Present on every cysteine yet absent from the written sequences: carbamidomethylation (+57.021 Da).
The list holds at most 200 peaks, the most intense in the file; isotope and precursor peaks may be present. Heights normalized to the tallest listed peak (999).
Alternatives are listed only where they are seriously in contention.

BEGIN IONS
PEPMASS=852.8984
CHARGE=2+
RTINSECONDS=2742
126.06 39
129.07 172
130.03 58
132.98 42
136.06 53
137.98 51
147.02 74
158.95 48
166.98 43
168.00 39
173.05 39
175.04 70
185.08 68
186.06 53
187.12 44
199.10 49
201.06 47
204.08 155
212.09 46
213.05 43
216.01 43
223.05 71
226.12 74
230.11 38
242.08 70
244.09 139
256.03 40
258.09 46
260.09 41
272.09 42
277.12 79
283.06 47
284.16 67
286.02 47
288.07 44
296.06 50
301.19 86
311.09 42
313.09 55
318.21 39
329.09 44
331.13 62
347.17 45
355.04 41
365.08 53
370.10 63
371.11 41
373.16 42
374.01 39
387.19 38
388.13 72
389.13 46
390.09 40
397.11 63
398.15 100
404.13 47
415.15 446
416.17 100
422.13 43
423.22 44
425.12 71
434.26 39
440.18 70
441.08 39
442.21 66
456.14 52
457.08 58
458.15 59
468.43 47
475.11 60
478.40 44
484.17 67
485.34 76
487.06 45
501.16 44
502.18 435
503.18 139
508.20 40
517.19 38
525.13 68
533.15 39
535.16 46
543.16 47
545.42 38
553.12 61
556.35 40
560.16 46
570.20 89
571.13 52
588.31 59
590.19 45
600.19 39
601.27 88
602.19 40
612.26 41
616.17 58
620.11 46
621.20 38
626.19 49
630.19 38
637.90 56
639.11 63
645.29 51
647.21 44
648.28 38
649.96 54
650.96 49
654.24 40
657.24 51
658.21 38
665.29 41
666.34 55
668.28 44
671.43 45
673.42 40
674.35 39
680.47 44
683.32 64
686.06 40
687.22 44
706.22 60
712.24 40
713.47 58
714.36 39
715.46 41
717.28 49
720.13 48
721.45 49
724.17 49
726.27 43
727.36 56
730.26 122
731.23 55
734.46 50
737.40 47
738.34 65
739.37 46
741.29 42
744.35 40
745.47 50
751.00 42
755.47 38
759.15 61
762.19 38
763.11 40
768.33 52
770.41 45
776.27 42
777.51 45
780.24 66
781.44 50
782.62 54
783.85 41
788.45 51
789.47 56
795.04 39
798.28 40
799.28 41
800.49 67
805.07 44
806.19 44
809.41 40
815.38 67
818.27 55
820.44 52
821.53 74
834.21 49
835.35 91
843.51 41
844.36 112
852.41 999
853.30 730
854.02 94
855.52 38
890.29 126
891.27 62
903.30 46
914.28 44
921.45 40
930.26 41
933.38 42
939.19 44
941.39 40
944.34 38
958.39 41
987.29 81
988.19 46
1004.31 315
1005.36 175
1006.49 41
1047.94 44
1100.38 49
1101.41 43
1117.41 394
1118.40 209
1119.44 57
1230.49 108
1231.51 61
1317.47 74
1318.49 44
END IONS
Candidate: GSDQSILNCEVSPNGK (confidence 0.99)
Modifications: only the fixed ones
Elemental formula: C68H113N21O28S
Precursor error: +2.2 ppm
Intensity explained: 27%
Measured neutral mass: 1703.782 Da
Annotation: 147.02 y1, 204.08 y2, 415.15 y4, 502.18 y5, 601.27 y6, 730.26 y7, 890.29 y8, 1004.31 y9, 1117.41 y10, 1230.49 y11, 1317.47 y12, 388.13 b4, 475.11 b5, 129.07 y1-H2O, 397.11 y4-H2O, 457.08 b5-H2O, 570.20 b6-H2O, 798.28 b8-NH3, 560.16 a6, 416.17 y4 13C, 503.18 y5 13C, 602.19 y6 13C, 731.23 y7 13C, 891.27 y8 13C, 1005.36 y9 13C, 1118.40 y10 13C, 1231.51 y11 13C, 1318.49 y12 13C

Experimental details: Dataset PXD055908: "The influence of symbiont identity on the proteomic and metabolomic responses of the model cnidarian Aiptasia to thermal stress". Origin (species): Exaiptasia diaphana. Conditions of this sample: material: host tissue fraction (symbionts removed). Digestion of the proteins employed trypsin. Spectra were acquired by HCD fragmentation; the instrument was Orbitrap Fusion Lumos. Expect fragment mass errors of up to 0.5 m/z.